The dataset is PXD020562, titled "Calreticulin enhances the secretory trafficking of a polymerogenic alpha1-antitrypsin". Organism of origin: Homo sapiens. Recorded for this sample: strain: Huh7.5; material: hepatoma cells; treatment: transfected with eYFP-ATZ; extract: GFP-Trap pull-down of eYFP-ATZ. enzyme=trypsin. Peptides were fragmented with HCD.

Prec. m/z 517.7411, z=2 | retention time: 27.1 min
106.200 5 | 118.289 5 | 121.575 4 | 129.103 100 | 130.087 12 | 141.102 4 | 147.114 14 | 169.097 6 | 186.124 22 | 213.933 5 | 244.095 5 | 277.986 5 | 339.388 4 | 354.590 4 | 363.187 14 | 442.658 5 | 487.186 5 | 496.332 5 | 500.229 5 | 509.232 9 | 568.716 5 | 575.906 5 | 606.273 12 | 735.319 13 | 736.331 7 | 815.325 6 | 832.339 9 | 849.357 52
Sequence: GKNENESEK - almost certain, 99%
Mods: none
Elemental formula: C40H67N13O19
Calculated monoisotopic mass: 1033.4676 Da
Precursor mass error: +0.0 ppm
Bonds covered: 5 of 8
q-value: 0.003
Measured neutral mass: 1033.468 Da
Peak assignments: 129.103 [y1-H2O], 130.087 [y1-NH3], 147.114 [y1], 169.097 [b2-NH3], 186.124 [b2], 244.095 [int(NE)], 363.187 [y3], 509.232 [parent-NH3(2+)], 606.273 [y5], 735.319 [y6], 832.339 [y7-NH3], 849.357 [y7]